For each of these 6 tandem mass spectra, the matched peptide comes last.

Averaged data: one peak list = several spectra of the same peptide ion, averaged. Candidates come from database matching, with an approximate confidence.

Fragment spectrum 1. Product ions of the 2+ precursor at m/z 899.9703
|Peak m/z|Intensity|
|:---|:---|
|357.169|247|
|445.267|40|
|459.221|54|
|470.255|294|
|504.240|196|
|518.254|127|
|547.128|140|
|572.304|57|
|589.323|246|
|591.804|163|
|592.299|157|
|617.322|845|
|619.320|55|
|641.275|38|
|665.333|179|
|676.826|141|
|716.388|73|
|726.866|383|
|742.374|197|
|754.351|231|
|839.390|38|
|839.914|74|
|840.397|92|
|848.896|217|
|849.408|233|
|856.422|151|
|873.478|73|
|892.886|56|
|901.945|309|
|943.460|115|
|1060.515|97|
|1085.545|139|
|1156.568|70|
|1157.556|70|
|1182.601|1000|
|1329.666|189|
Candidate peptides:
  GAEVIFPPDGQGSVQLGK, probability 0.90
Identified fragments:
1182.601: y12
617.322: b6
470.255: b5
357.169: b4
589.323: a6
1329.666: y13
665.333: y13²⁺
591.804: y12²⁺
592.299: y12²⁺ isotope
856.422: y9-NH3
1085.545: y11
873.478: y9
445.267: y4

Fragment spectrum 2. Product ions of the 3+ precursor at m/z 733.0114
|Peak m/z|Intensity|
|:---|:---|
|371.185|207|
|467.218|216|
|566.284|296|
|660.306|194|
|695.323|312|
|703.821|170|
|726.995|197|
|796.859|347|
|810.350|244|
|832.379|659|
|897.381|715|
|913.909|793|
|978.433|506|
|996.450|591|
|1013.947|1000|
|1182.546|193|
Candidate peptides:
  GLAEYAWSHSVVSDEVYER, probability 0.99
Identified fragments:
1013.947: y17²⁺
913.909: y15²⁺
897.381: y7
832.379: y14²⁺
996.450: y8
978.433: y16²⁺
796.859: y13²⁺
695.323: y5
566.284: y4
810.350: y6
467.218: y3
371.185: b4
726.995: parent-H2O³⁺
660.306: y11²⁺
1182.546: y10
703.821: y12²⁺

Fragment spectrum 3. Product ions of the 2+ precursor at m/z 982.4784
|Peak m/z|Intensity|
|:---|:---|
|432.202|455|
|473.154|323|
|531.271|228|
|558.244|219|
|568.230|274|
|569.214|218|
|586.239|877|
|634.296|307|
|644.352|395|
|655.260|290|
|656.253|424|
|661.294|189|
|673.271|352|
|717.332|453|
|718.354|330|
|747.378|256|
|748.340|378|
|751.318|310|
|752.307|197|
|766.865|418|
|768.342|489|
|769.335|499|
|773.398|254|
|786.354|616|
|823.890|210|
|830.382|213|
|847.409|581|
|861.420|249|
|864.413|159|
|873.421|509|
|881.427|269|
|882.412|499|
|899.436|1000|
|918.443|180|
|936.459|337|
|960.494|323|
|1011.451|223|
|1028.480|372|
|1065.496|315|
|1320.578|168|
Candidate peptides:
  EDNNLSLIEYELVNVAE, probability 0.99
Identified fragments:
899.436: b8
586.239: b5
786.354: b7
882.412: b8-NH3
768.342: b7-H2O
432.202: y4
644.352: y6
1028.480: b9
673.271: b6
936.459: y8
473.154: b4
1065.496: y9
655.260: b6-H2O
568.230: b5-H2O
881.427: b8-H2O
773.398: y7
531.271: y5
1011.451: b9-NH3
558.244: a5
569.214: b5-NH3
918.443: y8-H2O
1320.578: b11

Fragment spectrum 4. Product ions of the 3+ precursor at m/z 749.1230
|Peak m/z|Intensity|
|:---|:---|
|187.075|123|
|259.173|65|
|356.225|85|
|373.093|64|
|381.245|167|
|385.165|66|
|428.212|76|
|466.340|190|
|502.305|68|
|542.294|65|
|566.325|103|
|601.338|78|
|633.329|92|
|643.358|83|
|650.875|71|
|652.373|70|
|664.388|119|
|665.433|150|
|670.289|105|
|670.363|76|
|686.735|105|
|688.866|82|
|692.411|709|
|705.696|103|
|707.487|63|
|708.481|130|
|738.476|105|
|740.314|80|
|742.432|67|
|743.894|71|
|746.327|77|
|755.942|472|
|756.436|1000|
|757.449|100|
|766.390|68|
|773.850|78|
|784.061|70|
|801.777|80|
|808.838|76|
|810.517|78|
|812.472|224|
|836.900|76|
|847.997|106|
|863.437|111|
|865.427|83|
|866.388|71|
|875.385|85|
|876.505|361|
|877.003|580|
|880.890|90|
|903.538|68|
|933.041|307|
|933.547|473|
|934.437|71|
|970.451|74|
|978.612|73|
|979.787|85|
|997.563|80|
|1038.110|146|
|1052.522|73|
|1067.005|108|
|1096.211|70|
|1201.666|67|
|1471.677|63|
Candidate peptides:
  GLPILGALPLVGPAPHAGLAALAR, probability 0.90
Identified fragments:
692.411: y22³⁺
877.003: y19²⁺ isotope
933.547: y20²⁺ isotope
755.942: y16²⁺
876.505: y19²⁺
933.041: y20²⁺
812.472: y17²⁺
381.245: b4
1038.110: y22²⁺
847.997: y18²⁺
601.338: y13²⁺
650.875: y14²⁺
742.432: y8
1201.666: y13

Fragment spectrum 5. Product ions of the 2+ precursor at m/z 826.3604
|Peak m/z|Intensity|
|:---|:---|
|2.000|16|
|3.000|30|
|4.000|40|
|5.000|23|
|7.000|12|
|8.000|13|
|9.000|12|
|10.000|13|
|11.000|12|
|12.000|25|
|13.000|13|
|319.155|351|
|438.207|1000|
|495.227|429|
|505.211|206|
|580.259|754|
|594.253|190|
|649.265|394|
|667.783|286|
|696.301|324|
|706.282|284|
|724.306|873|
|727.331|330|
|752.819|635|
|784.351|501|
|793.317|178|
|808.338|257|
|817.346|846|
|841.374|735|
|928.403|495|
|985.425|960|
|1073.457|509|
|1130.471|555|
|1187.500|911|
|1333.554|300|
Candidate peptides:
  FGGGFGGSGSGGFGGFGDK, probability 0.90
Identified fragments:
985.425: y11
724.306: b9
817.346: parent-H2O²⁺
841.374: y9
752.819: y18²⁺
784.351: y8
928.403: y10
649.265: b8-H2O
319.155: y3
727.331: y7
696.301: a9
1333.554: b16
706.282: b9-H2O
505.211: b6-H2O
793.317: b10-H2O

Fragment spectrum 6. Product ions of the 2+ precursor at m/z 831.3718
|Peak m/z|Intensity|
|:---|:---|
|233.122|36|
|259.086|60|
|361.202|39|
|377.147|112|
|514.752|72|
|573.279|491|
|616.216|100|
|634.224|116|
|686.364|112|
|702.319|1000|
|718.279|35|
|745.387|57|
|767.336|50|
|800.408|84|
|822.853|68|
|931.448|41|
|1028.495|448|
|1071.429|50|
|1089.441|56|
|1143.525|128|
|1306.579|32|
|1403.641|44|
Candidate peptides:
  EEPYDPMNIPDVDK, probability 0.99
Identified fragments:
702.319: y12²⁺
573.279: y5
1028.495: y9
1143.525: y10
634.224: b5
686.364: y6
616.216: b5-H2O
800.408: y7
514.752: y9²⁺
822.853: parent-NH3²⁺
259.086: b2
1089.441: b9
1071.429: b9-H2O
1403.641: y12
931.448: y8
361.202: y3
718.279: int. PYDPMN
1306.579: y11

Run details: The sample was sourced from Zea mays. Fragmentation = CID.